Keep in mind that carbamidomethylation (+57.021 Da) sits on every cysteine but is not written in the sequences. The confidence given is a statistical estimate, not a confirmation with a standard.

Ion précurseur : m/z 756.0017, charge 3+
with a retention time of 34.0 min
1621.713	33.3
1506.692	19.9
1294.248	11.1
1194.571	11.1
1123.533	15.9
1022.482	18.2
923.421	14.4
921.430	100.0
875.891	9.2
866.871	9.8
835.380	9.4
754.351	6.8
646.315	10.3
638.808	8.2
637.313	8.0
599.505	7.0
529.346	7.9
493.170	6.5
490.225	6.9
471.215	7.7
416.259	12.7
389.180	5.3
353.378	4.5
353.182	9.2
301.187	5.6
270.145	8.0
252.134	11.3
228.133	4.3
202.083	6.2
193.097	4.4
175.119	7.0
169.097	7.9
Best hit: SGGNSLEDNDEM[Oxidation]NDDKLLQR (0.90)
PTMs: oxidation on M12
Formula: C88H144N28O40S
Monoisotopic mass: 2264.9815 Da
Precursor error: +0.8 ppm
Bonds covered: 7 of 19
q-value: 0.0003
Taxon: Candida albicans
Measured neutral mass: 2264.983 Da
Assigned peaks: y_1 175.119, b_3 202.083, y_3 416.259, y_4 529.346, y_14-H2O++ 866.871, y_14++ 875.891, y_15-H2O++ 923.421, y_12 1506.692, y_13 1621.713

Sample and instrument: Organism of origin: Candida albicans. The sample: strain: T0; genotype: wild type; material: cells; medium: YPD; time: exponential phase (OD 1.0-1.5). Enzymatic digestion was performed using trypsin. The mass spectrometer used for acquisition was Q Exactive.